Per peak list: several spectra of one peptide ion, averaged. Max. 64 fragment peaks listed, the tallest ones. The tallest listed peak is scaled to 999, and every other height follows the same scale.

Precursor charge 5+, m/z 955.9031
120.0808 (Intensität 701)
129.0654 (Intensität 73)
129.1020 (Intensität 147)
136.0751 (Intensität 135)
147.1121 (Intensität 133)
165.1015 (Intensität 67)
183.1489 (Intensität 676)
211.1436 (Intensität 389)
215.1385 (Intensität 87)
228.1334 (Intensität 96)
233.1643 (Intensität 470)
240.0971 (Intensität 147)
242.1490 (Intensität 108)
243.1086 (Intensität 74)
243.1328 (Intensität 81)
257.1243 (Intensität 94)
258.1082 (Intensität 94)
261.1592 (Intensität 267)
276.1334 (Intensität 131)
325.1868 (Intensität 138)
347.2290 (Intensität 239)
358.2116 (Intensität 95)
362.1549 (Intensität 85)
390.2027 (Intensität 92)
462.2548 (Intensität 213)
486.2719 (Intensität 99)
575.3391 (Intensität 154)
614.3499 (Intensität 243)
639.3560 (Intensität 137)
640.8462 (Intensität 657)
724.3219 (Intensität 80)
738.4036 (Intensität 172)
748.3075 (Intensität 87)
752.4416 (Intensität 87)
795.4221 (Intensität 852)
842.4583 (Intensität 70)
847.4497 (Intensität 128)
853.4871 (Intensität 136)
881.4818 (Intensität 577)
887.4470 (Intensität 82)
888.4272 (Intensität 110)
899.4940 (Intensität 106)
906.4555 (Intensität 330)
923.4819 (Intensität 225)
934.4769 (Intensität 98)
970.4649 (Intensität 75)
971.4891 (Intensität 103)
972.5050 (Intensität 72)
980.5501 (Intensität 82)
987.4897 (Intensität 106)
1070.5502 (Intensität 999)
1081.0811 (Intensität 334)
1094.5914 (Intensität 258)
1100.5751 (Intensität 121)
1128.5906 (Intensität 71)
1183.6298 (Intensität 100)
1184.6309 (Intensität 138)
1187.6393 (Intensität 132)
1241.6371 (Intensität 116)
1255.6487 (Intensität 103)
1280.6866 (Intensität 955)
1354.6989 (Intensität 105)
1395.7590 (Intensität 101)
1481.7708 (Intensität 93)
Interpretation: FLEQQNQVLQTKWELLQQM(+15.99)NVGTRPINLEPIFQGYIDSLK (0.90)
Mods: oxidation on M19 | Molecular formula: C216H340N56O64S | Calculated mass: 4774.4793 Da | Matched intensity: 77% | Order not shown by the fragments: F1-L2, Q4-Q7, Q10-M19, N20-V21, G22-E29, S38-L39
Explained peaks:
ion	m/z
y9	1070.5502
y11	1280.6866
y7	795.4221
imm F	120.0808
PI-CO internal	183.1489
y11++	640.8462
a2	233.1643
PI internal	211.1436
y19++	1081.0811
y8-NH3	906.4555
b2	261.1592
y3	347.2290
y8	923.4819
y4	462.2548
y6	738.4036
y5	575.3391
y1-H2O	129.1020
EQ-H2O internal	240.0971
y10 isotope	1184.6309
PIN internal	325.1868
imm Y	136.0751
y1	147.1121
y21++	1187.6393
FQ internal	276.1334
b9	1100.5751
b7	888.4272
LQ internal	242.1490
b8	987.4897
y10	1183.6298
PIFQ internal	486.2719
b15-H2O++	934.4769
QV internal	228.1334
QTK internal	358.2116
EQ internal	258.1082
QQ internal	257.1243
b3	390.2027
LE-CO internal	215.1385
LE internal	243.1328
b8-NH3	970.4649
QN internal	243.1086

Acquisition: Species sampled: Homo sapiens. Acquired with HCD fragmentation.